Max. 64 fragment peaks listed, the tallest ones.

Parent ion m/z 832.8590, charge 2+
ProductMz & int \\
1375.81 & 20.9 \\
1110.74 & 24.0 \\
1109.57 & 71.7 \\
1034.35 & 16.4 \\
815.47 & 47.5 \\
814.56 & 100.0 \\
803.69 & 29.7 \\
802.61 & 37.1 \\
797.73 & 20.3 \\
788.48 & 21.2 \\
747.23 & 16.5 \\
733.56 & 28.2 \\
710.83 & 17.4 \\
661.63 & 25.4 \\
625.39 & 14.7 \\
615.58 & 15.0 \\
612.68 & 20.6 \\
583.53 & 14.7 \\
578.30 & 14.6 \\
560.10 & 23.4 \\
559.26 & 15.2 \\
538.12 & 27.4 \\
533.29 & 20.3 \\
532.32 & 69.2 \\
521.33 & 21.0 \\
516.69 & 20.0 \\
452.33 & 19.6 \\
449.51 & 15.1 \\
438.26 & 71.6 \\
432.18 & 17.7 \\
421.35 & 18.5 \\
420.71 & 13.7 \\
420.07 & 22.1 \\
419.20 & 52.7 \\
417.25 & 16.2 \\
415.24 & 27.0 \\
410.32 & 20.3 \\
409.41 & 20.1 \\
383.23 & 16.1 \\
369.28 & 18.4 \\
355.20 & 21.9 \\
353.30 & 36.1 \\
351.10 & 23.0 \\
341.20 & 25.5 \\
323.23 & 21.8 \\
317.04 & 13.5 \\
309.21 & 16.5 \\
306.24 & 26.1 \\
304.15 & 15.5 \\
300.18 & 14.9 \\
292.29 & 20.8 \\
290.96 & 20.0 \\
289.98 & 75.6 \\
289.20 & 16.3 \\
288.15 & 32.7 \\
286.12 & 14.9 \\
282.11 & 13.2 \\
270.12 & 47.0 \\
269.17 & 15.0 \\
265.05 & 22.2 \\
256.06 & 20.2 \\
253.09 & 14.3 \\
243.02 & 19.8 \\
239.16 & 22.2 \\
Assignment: EAINQGM(ox)DEELERD
Chance of being right: 30%
Measured neutral mass: 1663.703 Da
Assigned peaks: y2 = 289.98, y3 = 419.20, y4 = 532.32, y9 = 1109.57, b12 = 1375.81, y8-H2O = 1034.35, b4-H2O = 410.32, a3 = 286.12, y4 isotope = 533.29, y9 isotope = 1110.74

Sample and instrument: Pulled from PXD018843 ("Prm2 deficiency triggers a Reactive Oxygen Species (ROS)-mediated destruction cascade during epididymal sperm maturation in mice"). Species sampled: Mus musculus. Protease for the digest: trypsin. Acquisition: CID on LTQ Orbitrap Elite. Fragment masses are of low resolution, good to about 0.5 m/z.